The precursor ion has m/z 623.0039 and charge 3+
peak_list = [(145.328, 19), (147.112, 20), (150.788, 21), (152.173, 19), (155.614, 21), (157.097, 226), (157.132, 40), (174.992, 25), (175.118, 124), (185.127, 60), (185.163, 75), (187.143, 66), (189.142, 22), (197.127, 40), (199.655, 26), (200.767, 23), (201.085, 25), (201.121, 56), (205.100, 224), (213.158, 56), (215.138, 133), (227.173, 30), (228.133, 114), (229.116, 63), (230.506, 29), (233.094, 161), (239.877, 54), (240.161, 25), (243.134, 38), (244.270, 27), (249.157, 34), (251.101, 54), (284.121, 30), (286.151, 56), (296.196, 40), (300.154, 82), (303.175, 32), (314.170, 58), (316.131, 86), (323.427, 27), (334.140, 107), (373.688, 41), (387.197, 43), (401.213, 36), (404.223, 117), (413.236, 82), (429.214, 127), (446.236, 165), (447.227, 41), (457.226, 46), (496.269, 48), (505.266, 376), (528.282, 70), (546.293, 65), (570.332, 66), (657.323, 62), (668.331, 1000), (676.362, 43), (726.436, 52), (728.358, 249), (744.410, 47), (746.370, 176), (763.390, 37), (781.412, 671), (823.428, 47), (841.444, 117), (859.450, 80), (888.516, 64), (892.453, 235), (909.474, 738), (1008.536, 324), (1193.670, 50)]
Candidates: {"TMTLVEAIVQLYTTQR": "99%"}
Molecular formula: C82H139N21O26S
Error: -1.2 ppm
Precursor neutral mass: 1865.990 Da
Residues whose order the peaks leave open: T1-M2, E6-A7
Labelled peaks: 157.132 internal AI-CO, 175.118 y1, 185.127 internal AI, 185.163 internal LV-CO, 187.143 internal TL-CO, 197.127 internal TL-H2O, 201.085 internal EA, 201.121 internal VE-CO, 205.100 a2, 213.158 internal LV, 215.138 internal TL, 228.133 internal VQ, 229.116 internal VE, 233.094 b2, 286.151 y2-NH3, 300.154 internal VEA, 303.175 y2, 314.170 internal EAI, 316.131 b3-H2O, 334.140 b3, 387.197 y3-NH3, 404.223 y3, 413.236 internal LVEA, 429.214 b4-H2O, 446.236 y7-H2O(2+), 447.227 b4, 505.266 y4, 528.282 b5-H2O, 546.293 b5, 657.323 b6-H2O, 668.331 y5, 728.358 b7-H2O, 746.370 b7, 781.412 y6, 841.444 b8-H2O, 859.450 b8, 892.453 y7-NH3, 909.474 y7, 1008.536 y8

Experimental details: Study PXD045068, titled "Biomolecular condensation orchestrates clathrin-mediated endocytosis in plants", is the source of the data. The biological source of the sample is Arabidopsis thaliana. Recorded for this sample: strain: PSB-D; material: cell suspension culture. The digest was prepared with trypsin. Spectrometer: Q Exactive.